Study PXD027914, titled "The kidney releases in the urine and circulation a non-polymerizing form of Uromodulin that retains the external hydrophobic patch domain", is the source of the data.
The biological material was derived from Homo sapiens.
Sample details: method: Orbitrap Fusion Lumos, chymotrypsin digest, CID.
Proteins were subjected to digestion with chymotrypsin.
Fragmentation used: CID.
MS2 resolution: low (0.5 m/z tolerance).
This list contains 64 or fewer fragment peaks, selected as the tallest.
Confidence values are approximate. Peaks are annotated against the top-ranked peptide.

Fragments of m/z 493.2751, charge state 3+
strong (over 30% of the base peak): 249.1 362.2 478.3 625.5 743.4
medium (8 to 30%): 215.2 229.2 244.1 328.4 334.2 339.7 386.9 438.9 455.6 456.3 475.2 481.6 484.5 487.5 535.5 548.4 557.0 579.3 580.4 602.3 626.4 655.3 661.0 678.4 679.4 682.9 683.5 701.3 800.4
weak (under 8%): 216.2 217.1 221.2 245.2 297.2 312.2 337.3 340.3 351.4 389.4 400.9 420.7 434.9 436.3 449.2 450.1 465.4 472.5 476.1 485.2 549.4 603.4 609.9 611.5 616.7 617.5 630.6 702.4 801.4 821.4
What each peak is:
y2 +PL	229.2
y5 +GRH	579.3
y6 +V	678.4
y6++	339.7
y7++ +V	389.4
y8++ +V	438.9
b4++	244.1
b5 +D	602.3
b6 +V	701.3
b6++	351.4
b7 +V	800.4
b7++	400.9
b10++ +VGR	557.0
b11++ +H	625.5
y5 M+1	580.4
y6 M+1	679.4
b6 M+1	702.4
b7 M+1	801.4
Plausible peptides: {"GC[+57.0215]LRDVVVGRHPL": 0.99}
Chemical formula: C63H108N22O17S; Mass error: +3.5 ppm; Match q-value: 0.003; Species: Homo sapiens; Precursor neutral mass: 1476.803 Da